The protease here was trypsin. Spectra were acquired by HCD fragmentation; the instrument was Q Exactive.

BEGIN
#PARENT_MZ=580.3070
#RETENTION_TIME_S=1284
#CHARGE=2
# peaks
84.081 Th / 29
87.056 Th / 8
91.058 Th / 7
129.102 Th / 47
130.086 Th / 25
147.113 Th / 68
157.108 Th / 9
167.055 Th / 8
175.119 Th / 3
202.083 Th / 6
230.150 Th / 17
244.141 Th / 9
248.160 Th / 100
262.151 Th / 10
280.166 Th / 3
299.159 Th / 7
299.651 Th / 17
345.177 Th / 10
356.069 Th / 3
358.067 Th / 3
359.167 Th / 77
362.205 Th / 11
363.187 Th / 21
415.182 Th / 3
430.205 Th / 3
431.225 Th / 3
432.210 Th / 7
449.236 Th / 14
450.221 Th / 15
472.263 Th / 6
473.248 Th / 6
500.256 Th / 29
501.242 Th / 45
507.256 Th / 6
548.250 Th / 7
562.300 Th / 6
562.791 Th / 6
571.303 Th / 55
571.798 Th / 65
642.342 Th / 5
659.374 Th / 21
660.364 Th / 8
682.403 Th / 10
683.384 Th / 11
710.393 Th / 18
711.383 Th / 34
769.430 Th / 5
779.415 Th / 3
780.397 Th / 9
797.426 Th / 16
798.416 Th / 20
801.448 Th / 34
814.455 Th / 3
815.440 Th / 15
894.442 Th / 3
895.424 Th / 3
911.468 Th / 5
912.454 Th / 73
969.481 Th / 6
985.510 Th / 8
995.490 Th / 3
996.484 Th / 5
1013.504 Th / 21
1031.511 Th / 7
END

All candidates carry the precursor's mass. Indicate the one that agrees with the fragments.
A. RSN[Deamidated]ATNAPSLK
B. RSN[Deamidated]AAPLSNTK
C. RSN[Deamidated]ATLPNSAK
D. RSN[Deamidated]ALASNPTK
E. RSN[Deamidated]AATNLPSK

Option B, RSN[Deamidated]AAPLSNTK. b and y ions matched to peaks: 7 for A, 16 for B, 7 for C, 9 for D and 9 for E.

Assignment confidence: 0.99
Peak annotations:
84.08: imm. K-NH3
87.06: imm. N
129.10: y1-H2O+
130.09: y1-NH3+
147.11: y1+
202.08: internal SN
230.15: y2-H2O+
244.14: b2+
248.16: y2+
299.65: b6++
345.18: y3-NH3+
359.17: b3+
362.21: y3+
430.21: b4+
431.23: y4-H2O+
432.21: y4-NH3+
449.24: y4+
473.25: a5+
501.24: b5+
507.26: b10++
571.30: precursor-H2O++
571.80: precursor-NH3++
642.34: y6-NH3+
659.37: y6+
683.38: a7+
711.38: b7+
780.40: b8-H2O+
798.42: b8+
801.45: y8+
894.44: b9-H2O+
895.42: b9-NH3+
912.45: b9+
985.51: a10+
995.49: b10-H2O+
996.48: b10-NH3+
1013.50: b10+